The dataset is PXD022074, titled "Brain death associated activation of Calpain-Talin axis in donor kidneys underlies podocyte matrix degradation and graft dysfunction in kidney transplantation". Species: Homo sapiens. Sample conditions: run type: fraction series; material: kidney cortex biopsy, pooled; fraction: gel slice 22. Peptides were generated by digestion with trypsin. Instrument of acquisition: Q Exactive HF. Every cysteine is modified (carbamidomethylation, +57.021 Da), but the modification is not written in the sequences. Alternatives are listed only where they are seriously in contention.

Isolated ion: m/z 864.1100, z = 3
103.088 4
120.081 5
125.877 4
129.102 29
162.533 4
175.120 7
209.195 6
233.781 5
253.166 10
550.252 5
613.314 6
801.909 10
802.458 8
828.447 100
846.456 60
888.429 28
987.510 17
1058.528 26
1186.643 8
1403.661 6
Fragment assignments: y6 888.429; y8 1058.528; y7 987.510; b14(2+) 801.909; b2-NH3 253.166; y9 1186.643; y1 175.120; b12 1403.661; y4 613.314; imm F 120.081
Call: LRPGSIETYEQEKAVFQFYQR isolated at M+1
Chance of being right: 90%
Calculated mass: 2588.3023 Da
Share of listed intensity explained: 35%
Cleavages seen: 6 of 20
Observed mass: 2589.308 Da (M+1 peak)